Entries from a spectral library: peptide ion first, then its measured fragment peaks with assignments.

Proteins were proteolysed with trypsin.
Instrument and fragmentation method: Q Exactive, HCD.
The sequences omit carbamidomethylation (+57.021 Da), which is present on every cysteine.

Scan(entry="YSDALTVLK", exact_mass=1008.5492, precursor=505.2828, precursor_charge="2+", mz_array=np.array([70.066,72.081,73.047,74.061,84.045,84.081,86.097,87.056,88.040,91.055,91.058,91.969,101.071,101.108,102.055,104.053,110.071,113.071,115.087,119.049,120.081,123.117,124.039,129.066,129.102,130.065,130.086,131.082,136.076,141.066,143.118,147.044,147.113,149.045,155.118,157.133,158.092,159.076,159.091,166.061,167.055,171.113,173.128,175.119,178.086,185.091,185.129,185.165,186.087,186.123,187.071,187.144,197.128,201.123,202.107,207.113,215.139,216.123,221.128,223.107,227.175,242.150,243.133,244.165,246.181,249.123,249.159,251.103,257.139,260.197,262.140,268.107,268.165,274.103,277.154,285.134,291.166,296.196,299.171,300.156,301.130,348.119,359.264,367.233,383.191,400.984,404.251,418.994,432.242,440.287,448.199,450.270,460.312,482.261,573.395,575.340,654.344,759.460,767.426,846.490]), intensity_array=np.array([190,244,25,126,87,188,989,39,29,53,23,30,73,11,72,44,101,12,25,53,256,31,11,12,221,28,135,12,999,11,39,11,219,16,11,72,25,32,43,24,26,32,173,51,76,12,55,44,12,11,12,41,29,65,11,12,130,136,196,164,11,12,81,25,12,27,24,61,26,73,29,28,13,28,11,56,39,12,19,20,12,11,23,21,37,32,12,94,36,11,12,13,33,29,20,12,23,40,23,43]), ann=["","immonium V","","immonium T","","immonium K-NH3","immonium L/I","","immonium D","","","","","immonium K","","","","","","","","","","","y1-H2O","","y1-NH3","","immonium Y","","","","y1","","","internal-AL-CO","","internal-DA-CO","","","","","internal-TV-CO","","","","internal-AL","","","","internal-DA","internal-LT-CO","internal-LT-H2O","internal-TV","","","internal-LT","","","a2","","","","","","","","b2","","y2","","","","internal-SDA","","","","","","internal-DAL","","b3-H2O","y3","","","","","","","","","","y4","","y5","","","y7","","y8"])
Assignment confidence: confident